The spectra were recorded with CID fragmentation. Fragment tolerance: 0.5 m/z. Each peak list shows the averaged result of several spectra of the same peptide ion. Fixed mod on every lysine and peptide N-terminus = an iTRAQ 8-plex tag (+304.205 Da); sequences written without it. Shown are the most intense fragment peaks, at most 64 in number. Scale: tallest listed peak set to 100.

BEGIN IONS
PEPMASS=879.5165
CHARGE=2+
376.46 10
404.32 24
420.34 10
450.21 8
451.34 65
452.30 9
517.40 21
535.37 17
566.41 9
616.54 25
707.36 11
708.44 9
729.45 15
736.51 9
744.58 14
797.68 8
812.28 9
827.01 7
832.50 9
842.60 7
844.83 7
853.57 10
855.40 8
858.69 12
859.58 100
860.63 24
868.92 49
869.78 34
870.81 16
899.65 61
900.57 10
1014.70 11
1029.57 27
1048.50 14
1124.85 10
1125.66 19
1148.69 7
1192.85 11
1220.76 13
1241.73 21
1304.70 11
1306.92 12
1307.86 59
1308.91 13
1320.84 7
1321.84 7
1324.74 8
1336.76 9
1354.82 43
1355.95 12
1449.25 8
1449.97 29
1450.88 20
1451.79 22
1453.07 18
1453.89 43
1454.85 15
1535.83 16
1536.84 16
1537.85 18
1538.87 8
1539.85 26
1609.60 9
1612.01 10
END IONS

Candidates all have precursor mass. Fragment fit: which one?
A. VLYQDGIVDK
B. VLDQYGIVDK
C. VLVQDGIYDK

(C)
Tally of matched b and y ions: 8 for A, 8 for B and 17 for C.

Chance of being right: 99%
Labelled peaks: [(376.46, "a1"), (404.32, "b1"), (451.34, "y1"), (452.30, "y1+i"), (517.40, "b2"), (566.41, "y2"), (616.54, "b3"), (729.45, "y3"), (744.58, "b4"), (859.58, "b5"), (860.63, "b5+i"), (899.65, "y5"), (900.57, "y5+i"), (1014.70, "y6"), (1029.57, "b7"), (1125.66, "y7-NH3"), (1192.85, "b8"), (1241.73, "y8"), (1307.86, "b9"), (1308.91, "b9+i"), (1336.76, "y9-H2O"), (1354.82, "y9"), (1355.95, "y9+i")]